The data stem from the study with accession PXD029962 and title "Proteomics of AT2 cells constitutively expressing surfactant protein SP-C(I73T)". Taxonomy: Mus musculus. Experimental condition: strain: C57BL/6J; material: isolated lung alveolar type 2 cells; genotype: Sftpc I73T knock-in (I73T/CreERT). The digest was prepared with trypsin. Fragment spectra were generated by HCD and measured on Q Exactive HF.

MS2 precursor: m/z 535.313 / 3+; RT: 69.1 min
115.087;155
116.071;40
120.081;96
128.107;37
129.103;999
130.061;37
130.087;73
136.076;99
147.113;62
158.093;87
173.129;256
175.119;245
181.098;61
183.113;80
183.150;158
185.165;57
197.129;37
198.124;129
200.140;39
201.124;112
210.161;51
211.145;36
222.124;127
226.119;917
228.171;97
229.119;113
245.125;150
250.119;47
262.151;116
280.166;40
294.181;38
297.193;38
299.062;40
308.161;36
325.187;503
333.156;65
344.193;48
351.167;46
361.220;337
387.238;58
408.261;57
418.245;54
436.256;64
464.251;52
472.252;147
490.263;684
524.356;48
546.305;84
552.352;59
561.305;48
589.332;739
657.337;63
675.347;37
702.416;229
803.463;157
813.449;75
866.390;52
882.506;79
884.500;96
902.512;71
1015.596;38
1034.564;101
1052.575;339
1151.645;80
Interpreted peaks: 147.113 -> y1; 702.416 -> b6; 803.463 -> b7; 902.512 -> b8; 1015.596 -> b9; 130.087 -> y1-NH3; 325.187 -> b3-NH3; 884.500 -> b8-H2O; 129.103 -> a1; 120.081 -> imm. F
Interpretation: [Carbamyl]-IGKRFGTVLEALEK
Est. probability: 0.25
Other possibilities: IGK[Carbamyl]RFGTVLEALEK, probability 0.15
The peaks do not settle the modification site.